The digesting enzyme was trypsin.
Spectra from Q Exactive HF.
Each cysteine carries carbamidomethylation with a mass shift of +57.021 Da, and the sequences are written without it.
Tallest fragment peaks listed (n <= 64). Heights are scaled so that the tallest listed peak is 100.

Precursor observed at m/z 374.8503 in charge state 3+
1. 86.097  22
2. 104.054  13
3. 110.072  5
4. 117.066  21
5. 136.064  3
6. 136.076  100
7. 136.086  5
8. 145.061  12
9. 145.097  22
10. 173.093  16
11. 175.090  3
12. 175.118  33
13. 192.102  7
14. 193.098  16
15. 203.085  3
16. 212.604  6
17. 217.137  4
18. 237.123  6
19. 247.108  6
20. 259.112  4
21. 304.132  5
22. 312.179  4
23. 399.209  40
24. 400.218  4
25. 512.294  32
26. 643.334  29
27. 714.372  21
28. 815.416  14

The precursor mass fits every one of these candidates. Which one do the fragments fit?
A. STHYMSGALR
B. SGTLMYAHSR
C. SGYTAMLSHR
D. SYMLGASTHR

SGYTAMLSHR, choice C.

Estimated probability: 99%
Annotated peaks:
86.097 imm. L/I
104.054 imm. M
110.072 imm. H
117.066 a2
136.076 imm. Y
145.061 b2
145.097 internal-TA-CO
173.093 internal-TA
175.090 internal-AM-CO
175.118 y1
203.085 internal-AM
304.132 internal-TAM
312.179 y2
399.209 y3
512.294 y4
643.334 y5
714.372 y6
815.416 y7